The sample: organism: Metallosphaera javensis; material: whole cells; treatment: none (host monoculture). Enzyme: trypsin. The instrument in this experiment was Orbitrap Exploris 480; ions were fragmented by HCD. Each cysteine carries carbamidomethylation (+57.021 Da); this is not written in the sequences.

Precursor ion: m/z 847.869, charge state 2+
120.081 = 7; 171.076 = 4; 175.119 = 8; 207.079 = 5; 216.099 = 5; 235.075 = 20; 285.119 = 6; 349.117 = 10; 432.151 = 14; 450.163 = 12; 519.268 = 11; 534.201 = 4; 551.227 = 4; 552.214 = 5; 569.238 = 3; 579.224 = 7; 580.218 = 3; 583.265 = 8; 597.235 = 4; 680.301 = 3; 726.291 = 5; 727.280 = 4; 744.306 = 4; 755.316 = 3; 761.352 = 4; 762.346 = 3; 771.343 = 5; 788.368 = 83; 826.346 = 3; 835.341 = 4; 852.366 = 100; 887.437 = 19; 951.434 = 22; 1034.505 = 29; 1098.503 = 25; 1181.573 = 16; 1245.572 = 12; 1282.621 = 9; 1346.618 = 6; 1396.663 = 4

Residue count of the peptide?
Residue count: 14.

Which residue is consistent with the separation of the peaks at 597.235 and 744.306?
It works out to 147.071, which fits phenylalanine (F) (residue mass 147.068).

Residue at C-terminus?
Arginine (R).

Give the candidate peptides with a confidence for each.
#1 M[Oxidation]SNTFFVPGDM[Oxidation]NFR 0.99

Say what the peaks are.
immonium F: 120.081
b2-CH4SO: 171.076
y1: 175.119
a2: 207.079
internal-NT: 216.099
b2: 235.075
b3-CH4SO: 285.119
b3: 349.117
b4-H2O: 432.151
b4: 450.163
y4-CH4SO: 519.268
a5: 569.238
b5-H2O: 579.224
y4: 583.265
b5: 597.235
b6-CH4SO: 680.301
b6-H2O: 726.291
b6-NH3: 727.280
b6: 744.306
y6: 755.316
y7-CH4SO: 788.368
b7-NH3: 826.346
y7-NH3: 835.341
y7: 852.366
y8-CH4SO: 887.437
y8: 951.434
y9-CH4SO: 1034.505
y9: 1098.503
y10-CH4SO: 1181.573
y10: 1245.572
y11-CH4SO: 1282.621
y11: 1346.618
y12-CH4SO: 1396.663